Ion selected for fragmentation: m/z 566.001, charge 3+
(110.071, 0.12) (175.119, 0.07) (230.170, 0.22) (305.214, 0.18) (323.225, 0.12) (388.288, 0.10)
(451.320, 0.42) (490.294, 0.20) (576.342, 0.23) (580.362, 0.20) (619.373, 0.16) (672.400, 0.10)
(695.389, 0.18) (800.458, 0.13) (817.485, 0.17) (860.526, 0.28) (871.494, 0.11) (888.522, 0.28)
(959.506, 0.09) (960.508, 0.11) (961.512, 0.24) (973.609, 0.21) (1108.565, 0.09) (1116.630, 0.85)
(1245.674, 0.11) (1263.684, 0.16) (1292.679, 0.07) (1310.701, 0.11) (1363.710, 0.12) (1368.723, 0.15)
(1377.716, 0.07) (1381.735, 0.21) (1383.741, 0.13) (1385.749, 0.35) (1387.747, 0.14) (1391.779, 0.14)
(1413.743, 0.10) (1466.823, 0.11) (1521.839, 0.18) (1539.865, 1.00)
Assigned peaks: 451.32 = y1 +K(tmtpro); 580.36 = y2 +E; 695.39 = y3 +D; 576.34 = b2 +(tmtpro)-RD; 817.49 = b5 +LAG; 888.52 = b6 +A; 1116.63 = b8 +LD; 1245.67 = b9 +E; 672.40 = b3-NH3; 800.46 = b5-NH3; 871.49 = b6-NH3; 860.53 = a6; 305.21 = whole tag
Best candidate: (tmtpro)-RDLAGALDEK(tmtpro), 99%
PTMs: a TMTpro tag on the N-terminus and a TMTpro tag on K10
Share of listed intensity explained: 41%
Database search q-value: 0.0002
Protein: ADP-ribosylation factor-like protein 8A (Arl8a, Q8VEH3)
Protein positions: 132-141
Species: Mus musculus

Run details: The sample analysed here came from Mus musculus. Experimental condition: material: chondrocytes; extract: total protein (unenriched); fraction: 01. The sample was digested using trypsin. MS instrument: Orbitrap Fusion Lumos.